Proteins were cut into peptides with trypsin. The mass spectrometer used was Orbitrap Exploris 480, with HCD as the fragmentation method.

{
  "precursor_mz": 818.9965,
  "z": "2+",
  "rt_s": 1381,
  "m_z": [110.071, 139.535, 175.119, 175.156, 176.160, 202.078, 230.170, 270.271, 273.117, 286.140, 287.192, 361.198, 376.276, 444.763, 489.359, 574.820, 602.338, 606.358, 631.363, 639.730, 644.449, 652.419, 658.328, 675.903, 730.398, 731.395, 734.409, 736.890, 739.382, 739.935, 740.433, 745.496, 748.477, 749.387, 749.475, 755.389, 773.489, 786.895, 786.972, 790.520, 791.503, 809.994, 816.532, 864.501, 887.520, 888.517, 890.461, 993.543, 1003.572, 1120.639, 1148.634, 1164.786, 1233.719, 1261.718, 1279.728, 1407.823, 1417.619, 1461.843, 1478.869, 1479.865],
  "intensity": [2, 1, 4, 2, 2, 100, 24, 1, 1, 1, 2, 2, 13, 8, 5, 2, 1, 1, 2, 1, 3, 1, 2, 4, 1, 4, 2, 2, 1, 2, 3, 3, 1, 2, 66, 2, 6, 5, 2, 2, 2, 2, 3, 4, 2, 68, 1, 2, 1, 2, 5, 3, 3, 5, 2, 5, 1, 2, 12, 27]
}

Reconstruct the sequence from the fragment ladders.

The precursor at m/z 818.9965, charge 2+, has a neutral mass of 1635.978 Da.

y ions, from the C-terminus, starting at water plus a proton (19.018):
y1 376.276: +357.258 = K(+229.16)
y2 489.359: +113.083 = L/I
y3 652.419: +163.060 = Y
y4 749.475: +97.056 = P
y5 864.501: +115.026 = D
y6 993.543: +129.042 = E
Remainder from the last y ion to MH+: 643.44 = a gap consistent with G + K(+229.16), after taking off the terminal +229.16

b series (read from the N-terminus; start 1.007, a proton):
b1 287.192: +286.185 = G with the terminal +229.16
b2 644.449: +357.257 = K(+229.16)
b3 773.489: +129.040 = E
b4 888.517: +115.028 = D
b6 1148.634: +260.117 = a gap consistent with L/I + M(+15.99), or P + Y
b7 1261.718: +113.084 = L/I
From the final b ion to the full peptide (MH+, water subtracted): 357.26 = K(+229.16)

The match is the peptide [TMT6plex]-GK[TMT6plex]EDPYLK[TMT6plex]. Its calculated mass is 1635.980 Da. Caveat: nothing in these steps tells L from I.

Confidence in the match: near certain, 99%
Peaks accounted for: whole tag = 230.170, b(1) = 287.192, y(1) = 376.276, b(4)++ = 444.763, y(2) = 489.359, b(6)++ = 574.820, int(K[TMT6plex]ED) = 602.338, b(7)++ = 631.363, b(2) = 644.449, y(3) = 652.419, y(7)++ = 675.903, a(3) = 745.496, y(4) = 749.475, b(3) = 773.489, precursor-H2O++ = 809.994, y(5) = 864.501, b(4) = 888.517, y(6) = 993.543, a(6) = 1120.639, b(6) = 1148.634, a(7) = 1233.719, b(7) = 1261.718